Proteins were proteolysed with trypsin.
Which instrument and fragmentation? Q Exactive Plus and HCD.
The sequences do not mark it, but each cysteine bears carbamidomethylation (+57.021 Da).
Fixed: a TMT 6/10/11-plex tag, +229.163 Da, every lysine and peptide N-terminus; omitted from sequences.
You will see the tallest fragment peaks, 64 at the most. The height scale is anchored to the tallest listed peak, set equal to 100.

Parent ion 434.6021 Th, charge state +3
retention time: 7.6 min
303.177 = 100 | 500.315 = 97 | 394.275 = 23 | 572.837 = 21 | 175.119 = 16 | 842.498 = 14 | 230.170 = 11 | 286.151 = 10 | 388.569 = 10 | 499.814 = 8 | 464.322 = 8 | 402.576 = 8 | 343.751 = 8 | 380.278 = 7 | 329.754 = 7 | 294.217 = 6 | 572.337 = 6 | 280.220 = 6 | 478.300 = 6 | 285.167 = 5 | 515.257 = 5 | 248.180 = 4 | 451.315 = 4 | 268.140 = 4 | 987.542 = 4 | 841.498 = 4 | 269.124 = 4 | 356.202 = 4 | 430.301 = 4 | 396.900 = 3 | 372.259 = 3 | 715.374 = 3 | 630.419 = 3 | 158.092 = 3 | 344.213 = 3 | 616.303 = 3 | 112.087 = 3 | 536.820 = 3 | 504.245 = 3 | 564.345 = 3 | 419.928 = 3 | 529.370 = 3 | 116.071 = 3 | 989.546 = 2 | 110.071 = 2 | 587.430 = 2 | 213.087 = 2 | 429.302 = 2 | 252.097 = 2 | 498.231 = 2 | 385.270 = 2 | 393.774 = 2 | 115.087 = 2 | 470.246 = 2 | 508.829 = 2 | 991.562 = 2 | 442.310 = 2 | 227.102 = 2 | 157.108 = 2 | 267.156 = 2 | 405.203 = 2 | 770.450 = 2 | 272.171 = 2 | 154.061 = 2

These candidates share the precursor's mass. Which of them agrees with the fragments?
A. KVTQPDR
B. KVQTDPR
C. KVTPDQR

C, i.e. KVTPDQR.

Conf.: confident
Fragment matches:
imm R-NH3: 112.09
y1-H2O: 157.11
y1-NH3: 158.09
y1: 175.12
internal PD: 213.09
tag ion: 230.17
y2-H2O: 285.17
y2-NH3: 286.15
b1²⁺: 294.22
y2: 303.18
b2²⁺: 343.75
b3-H2O²⁺: 385.27
b3²⁺: 394.28
y4-NH3: 498.23
b5²⁺: 500.32
y4: 515.26
b6²⁺: 564.35
b1: 587.43
y5: 616.30
y6: 715.37